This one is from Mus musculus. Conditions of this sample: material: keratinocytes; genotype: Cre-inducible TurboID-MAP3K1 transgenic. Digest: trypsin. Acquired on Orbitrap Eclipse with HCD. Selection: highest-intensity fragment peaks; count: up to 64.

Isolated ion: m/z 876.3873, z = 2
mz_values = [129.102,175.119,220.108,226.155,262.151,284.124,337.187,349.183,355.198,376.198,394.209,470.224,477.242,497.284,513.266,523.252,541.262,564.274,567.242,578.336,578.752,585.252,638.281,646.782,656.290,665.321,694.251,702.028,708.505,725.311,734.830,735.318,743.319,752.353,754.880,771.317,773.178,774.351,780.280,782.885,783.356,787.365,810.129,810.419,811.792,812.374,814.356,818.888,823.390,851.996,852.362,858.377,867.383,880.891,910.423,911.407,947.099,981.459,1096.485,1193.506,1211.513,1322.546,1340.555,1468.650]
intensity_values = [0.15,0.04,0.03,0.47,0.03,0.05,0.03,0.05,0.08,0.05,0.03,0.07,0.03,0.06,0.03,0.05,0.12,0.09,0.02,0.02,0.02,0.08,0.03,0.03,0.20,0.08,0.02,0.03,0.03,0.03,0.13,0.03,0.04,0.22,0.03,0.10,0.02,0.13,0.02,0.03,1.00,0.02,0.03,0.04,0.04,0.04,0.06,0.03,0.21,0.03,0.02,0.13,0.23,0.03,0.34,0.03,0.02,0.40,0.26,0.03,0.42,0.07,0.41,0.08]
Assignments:
- 175.12: y1 +R
- 262.15: y2 +S
- 349.18: y3 +S
- 477.24: y4 +Q
- 564.27: y5 +S
- 665.32: y6 +T
- 752.35: y7 +S
- 823.39: y8 +A
- 910.42: y9 +S
- 981.46: y10 +A
- 1096.49: y11 +D
- 1211.51: y12 +D
- 1340.56: y13 +E
- 1468.65: y14 +K
- 734.83: y14++
- 783.36: y15++ +P
- 284.12: b3 +(fo)-SAP
- 541.26: b5 +KE
- 656.29: b6 +D
- 771.32: b7 +D
- 1193.51: y12-H2O
- 1322.55: y13-H2O
- 774.35: y15-H2O++
- 394.21: b4-H2O
- 523.25: b5-H2O
- 513.27: a5
- 743.32: a7
- 867.38: precursor-H2O++
- 226.16: internal-PK
- 337.19: internal-PKE-H2O
- 355.20: internal-PKE
- 470.22: internal-PKED
- 585.25: internal-PKEDD
Best candidate: (fo)-SAPKEDDASASTSQSSR
ID confidence: fairly high
Alternatives: -
Mods: formylation on the N-terminus
Chemical formula: C67H110N22O33
Monoisotopic mass: 1750.7606 Da
Explained intensity: 83%
Backbone bonds with an ion: 15 of 16
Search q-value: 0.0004
From protein: Eukaryotic translation initiation factor 4B (Eif4b, Q8BGD9)
Protein positions: 340-356
Taxon: Mus musculus
Observed mass: 1750.760 Da